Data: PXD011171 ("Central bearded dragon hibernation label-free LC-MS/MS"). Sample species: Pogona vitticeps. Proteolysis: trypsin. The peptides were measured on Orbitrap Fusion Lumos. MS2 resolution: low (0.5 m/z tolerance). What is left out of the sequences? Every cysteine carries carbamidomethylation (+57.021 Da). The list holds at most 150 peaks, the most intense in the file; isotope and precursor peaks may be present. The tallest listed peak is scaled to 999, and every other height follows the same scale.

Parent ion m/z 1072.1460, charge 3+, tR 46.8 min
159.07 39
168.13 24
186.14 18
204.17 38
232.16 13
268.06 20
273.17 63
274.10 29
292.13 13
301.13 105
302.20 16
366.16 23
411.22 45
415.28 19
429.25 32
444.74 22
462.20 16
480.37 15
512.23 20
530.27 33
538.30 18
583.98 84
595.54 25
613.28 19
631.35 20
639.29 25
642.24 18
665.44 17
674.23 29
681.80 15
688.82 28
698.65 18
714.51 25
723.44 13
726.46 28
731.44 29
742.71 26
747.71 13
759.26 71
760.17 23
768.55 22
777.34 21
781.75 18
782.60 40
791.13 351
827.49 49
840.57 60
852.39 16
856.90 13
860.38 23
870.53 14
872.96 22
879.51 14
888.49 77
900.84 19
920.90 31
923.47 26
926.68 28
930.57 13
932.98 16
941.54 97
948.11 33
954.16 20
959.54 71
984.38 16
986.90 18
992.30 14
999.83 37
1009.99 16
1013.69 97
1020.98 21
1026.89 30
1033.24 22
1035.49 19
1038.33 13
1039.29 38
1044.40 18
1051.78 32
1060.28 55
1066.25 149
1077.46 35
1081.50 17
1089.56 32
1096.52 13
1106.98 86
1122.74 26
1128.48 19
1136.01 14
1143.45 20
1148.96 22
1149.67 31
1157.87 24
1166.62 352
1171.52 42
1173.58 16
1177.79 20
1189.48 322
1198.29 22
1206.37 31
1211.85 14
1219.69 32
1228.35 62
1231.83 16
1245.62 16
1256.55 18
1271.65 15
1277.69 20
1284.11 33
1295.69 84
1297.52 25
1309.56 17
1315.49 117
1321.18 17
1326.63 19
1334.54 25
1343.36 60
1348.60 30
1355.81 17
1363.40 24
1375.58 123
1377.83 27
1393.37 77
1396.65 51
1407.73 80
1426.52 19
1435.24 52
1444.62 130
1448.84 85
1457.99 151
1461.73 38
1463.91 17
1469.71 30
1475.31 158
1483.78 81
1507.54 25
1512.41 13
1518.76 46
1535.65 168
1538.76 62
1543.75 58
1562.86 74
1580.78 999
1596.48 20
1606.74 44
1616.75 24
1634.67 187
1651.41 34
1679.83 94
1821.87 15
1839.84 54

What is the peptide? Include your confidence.
HYQTTQEADDWCVPSTEPKNTSTYRVT
Estimated probability: 0.99

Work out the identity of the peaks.
1580.78 (y14); 1166.62 (y10); 791.13 (y14(2+)); 1189.48 (b10); 1634.67 (b13); 1535.65 (b12); 1457.99 (y25(2+)); 1066.25 (precursor-18(3+)); 1375.58 (b11); 301.13 (b2); 941.54 (y8); 1013.69 (y17(2+)); 1679.83 (y15); 1448.84 (y25-18(2+)); 583.98 (y10(2+)); 1295.69 (y11); 1483.78 (y13); 888.49 (b7); 959.54 (b8); 273.17 (a2); 1343.36 (y23(2+)); 840.57 (y15(2+)); 1839.84 (y16); 1396.65 (y12); 827.49 (y7); 411.22 (b3-18); 1171.52 (b10-18); 159.07 (immonium W); 530.27 (b4); 429.25 (b3); 726.46 (y6); 923.47 (y8-18); 639.29 (y5); 860.38 (a7); 444.74 (b7(2+)); 512.23 (b4-18); 631.35 (b5); 1277.69 (y11-18)

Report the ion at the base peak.
The peak at m/z 1580.78 comes from y14, that is, the last 14 residues (PSTEPKNTSTYRVT), charge 1+.

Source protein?
Protein-serine/threonine kinase (PDK2, A0A6J0TU42), residues 392 to 418.

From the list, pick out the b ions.
b2, b3, b4, b5, b7, b8, b10, b11, b12 and b13.

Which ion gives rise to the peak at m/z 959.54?
At m/z 959.54 the ion is b8, which denotes the first 8 residues (HYQTTQEA), charge 1+.